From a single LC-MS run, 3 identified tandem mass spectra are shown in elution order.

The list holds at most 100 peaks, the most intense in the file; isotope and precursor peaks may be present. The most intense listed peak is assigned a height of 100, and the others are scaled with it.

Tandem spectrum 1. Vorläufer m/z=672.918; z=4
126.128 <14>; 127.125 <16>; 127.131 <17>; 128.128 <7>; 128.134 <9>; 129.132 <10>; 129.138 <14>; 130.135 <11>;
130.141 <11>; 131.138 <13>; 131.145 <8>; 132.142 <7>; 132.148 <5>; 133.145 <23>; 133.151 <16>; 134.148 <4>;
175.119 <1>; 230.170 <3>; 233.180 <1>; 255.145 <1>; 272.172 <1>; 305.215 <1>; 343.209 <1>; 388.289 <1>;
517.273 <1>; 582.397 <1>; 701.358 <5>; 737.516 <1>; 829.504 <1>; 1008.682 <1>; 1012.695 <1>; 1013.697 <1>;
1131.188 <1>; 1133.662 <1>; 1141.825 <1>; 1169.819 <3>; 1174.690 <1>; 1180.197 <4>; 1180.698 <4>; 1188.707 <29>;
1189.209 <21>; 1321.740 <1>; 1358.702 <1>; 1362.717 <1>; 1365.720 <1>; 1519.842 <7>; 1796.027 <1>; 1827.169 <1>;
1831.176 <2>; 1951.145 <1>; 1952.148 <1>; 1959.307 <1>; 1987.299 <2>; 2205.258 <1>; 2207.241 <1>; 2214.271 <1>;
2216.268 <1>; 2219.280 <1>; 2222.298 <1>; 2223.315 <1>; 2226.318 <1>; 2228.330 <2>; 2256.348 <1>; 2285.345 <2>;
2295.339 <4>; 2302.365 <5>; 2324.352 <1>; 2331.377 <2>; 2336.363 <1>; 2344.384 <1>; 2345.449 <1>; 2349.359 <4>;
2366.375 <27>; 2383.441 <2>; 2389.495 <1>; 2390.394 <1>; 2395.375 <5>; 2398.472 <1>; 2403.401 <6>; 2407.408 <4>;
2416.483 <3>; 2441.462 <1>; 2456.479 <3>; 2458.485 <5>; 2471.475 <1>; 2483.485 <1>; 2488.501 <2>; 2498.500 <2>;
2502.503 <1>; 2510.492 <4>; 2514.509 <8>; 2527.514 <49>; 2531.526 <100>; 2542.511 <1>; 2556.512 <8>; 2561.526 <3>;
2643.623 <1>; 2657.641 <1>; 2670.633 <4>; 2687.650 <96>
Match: (tmtpro)-K(tmtpro)K(tmtpro)PTSTK(tmtpro)PSSSAPR (prob. 90%)
PTMs: a TMTpro tag on the N-terminus, a TMTpro tag on K1, a TMTpro tag on K2 and a TMTpro tag on K7
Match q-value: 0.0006
Protein match: Microtubule-associated protein 4 (Map4, Q5M7W5)
Residues: 880-893
Peak assignments: 126.13 is tag reporter, 127.13 is tag reporter, 127.13 is tag reporter, 128.13 is tag reporter, 128.13 is tag reporter, 129.13 is tag reporter, 129.14 is tag reporter, 130.14 is tag reporter, 130.14 is tag reporter, 131.14 is tag reporter, 131.15 is tag reporter, 132.14 is tag reporter, 132.15 is tag reporter, 133.15 is tag reporter, 133.15 is tag reporter, 134.15 is tag reporter, 175.12 is y1, 255.15 is y2-NH3, 272.17 is y2, 305.22 is tag ion, 343.21 is y3, 517.27 is y5, 701.36 is y7, 737.52 is b1, 1133.66 is y8, 1141.83 is a2, 1169.82 is b2, 1321.74 is y10, 1519.84 is y12

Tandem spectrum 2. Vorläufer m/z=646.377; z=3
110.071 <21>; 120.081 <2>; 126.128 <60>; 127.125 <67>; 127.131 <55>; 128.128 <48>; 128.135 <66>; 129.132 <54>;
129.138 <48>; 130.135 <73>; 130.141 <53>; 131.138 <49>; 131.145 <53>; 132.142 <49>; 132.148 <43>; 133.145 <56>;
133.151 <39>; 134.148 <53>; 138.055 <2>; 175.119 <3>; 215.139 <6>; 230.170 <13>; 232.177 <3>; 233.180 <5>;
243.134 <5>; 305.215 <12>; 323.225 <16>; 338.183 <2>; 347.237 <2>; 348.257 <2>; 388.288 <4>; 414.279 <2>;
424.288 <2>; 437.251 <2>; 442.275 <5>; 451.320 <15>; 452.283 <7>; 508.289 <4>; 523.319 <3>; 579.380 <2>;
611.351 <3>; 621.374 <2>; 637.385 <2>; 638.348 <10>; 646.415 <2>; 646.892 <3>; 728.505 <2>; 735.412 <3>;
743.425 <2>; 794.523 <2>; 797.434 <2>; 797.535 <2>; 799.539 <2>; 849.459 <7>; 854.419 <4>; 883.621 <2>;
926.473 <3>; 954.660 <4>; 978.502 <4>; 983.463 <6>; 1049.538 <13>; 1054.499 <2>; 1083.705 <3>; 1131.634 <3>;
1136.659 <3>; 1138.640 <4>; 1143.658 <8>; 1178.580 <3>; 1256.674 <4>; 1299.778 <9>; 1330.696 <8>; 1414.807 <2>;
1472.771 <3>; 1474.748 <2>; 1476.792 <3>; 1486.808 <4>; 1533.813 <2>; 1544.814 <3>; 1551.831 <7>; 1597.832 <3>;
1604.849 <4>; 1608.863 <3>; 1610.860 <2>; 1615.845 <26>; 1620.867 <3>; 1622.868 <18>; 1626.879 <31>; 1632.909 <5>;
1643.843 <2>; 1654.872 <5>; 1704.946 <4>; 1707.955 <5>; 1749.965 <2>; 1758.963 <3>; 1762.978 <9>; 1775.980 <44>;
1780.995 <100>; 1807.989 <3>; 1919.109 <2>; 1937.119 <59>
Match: (tmtpro)-FADSEEAK(tmtpro)K(tmtpro) (prob. 90%)
PTMs: a TMTpro tag on the N-terminus, a TMTpro tag on K8 and a TMTpro tag on K9
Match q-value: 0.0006
Peak assignments: 120.08 is imm F, 126.13 is tag reporter, 127.13 is tag reporter, 127.13 is tag reporter, 128.13 is tag reporter, 128.14 is tag reporter, 129.13 is tag reporter, 129.14 is tag reporter, 130.14 is tag reporter, 130.14 is tag reporter, 131.14 is tag reporter, 131.15 is tag reporter, 132.14 is tag reporter, 132.15 is tag reporter, 133.15 is tag reporter, 133.15 is tag reporter, 134.15 is tag reporter, 305.22 is tag ion, 424.29 is a1, 451.32 is y1, 452.28 is b1, 523.32 is b2, 638.35 is b3, 743.43 is y8 2+, 854.42 is b5, 883.62 is y2, 954.66 is y3, 983.46 is b6, 1054.50 is b7, 1083.71 is y4, 1299.78 is y6, 1414.81 is y7, 1486.81 is b8, 1937.12 is p

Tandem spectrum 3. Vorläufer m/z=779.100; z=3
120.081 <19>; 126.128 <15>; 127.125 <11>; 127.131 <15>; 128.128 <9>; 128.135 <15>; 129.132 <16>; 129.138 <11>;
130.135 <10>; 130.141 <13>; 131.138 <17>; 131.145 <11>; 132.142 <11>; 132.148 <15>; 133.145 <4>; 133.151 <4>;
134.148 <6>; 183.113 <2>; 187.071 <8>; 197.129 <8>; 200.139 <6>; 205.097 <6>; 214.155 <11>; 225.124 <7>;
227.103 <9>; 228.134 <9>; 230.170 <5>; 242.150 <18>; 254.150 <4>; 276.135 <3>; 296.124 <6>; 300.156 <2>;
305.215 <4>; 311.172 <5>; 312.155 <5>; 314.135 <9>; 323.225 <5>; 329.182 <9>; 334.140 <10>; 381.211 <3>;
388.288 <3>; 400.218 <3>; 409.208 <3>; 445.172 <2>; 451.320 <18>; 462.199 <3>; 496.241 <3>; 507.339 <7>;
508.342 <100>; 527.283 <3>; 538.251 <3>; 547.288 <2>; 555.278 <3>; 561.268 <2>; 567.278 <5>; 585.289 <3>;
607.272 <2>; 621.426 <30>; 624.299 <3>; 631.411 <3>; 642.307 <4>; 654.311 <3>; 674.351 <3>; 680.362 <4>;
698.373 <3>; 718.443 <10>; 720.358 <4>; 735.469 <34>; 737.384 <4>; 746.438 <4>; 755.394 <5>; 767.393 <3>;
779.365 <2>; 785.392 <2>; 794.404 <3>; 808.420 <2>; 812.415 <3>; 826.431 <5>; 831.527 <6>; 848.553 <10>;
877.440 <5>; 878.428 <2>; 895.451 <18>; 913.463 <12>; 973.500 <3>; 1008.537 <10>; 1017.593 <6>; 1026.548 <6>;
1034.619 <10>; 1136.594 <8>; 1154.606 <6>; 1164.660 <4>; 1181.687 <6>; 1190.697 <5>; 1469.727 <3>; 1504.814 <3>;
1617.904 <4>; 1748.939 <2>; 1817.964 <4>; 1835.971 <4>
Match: QLSPESLGTLQFGELNLGK(tmtpro) (prob. 99%)
PTMs: a TMTpro tag on K19
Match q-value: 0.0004
Peak assignments: 120.08 is imm F, 126.13 is tag reporter, 127.13 is tag reporter, 127.13 is tag reporter, 128.13 is tag reporter, 128.14 is tag reporter, 129.13 is tag reporter, 129.14 is tag reporter, 130.14 is tag reporter, 130.14 is tag reporter, 131.14 is tag reporter, 131.15 is tag reporter, 132.14 is tag reporter, 132.15 is tag reporter, 133.15 is tag reporter, 133.15 is tag reporter, 134.15 is tag reporter, 187.07 is int GE, 200.14 is int LN-CO, 205.10 is int FG, 214.16 is a2, 225.12 is b2-NH3, 227.10 is int PE, 228.13 is int LN, 242.15 is b2, 276.14 is int QF, 296.12 is int SPE-H2O, 300.16 is int GEL, 305.22 is tag ion, 311.17 is b3-H2O, 312.16 is b3-NH3, 314.14 is int SPE, 329.18 is b3, 334.14 is int FGE, 400.22 is int GTLQ, 409.21 is b4-NH3, 451.32 is y1, 462.20 is int QFGE, 508.34 is y2, 527.28 is a5, 538.25 is b5-NH3, 555.28 is b5, 585.29 is int PESLGT, 621.43 is y3, 624.30 is b6-H2O, 642.31 is b6, 718.44 is y4-NH3, 735.47 is y4, 737.38 is b7-H2O, 755.39 is b7, 794.40 is b8-H2O, 812.42 is b8, 831.53 is y5-NH3, 848.55 is y5, 895.45 is b9-H2O, 913.46 is b9, 1008.54 is b10-H2O, 1017.59 is y7-NH3, 1026.55 is b10, 1034.62 is y7, 1136.59 is b11-H2O, 1154.61 is b11, 1164.66 is y8-NH3, 1181.69 is y8, 1469.73 is b14-H2O

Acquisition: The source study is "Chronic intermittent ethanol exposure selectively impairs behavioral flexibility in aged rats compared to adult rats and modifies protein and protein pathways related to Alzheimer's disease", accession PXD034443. Source species: Rattus norvegicus. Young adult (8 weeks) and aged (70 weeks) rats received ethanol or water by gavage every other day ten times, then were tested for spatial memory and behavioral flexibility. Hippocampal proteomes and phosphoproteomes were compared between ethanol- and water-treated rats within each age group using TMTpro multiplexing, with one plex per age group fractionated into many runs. The sample: material: hippocampus; time: young adult (8 weeks old at start); tmt mix: ethanol gavage and water gavage rats; fraction: 3. Protein digestion was performed with trypsin. MS instrument: Q Exactive HF.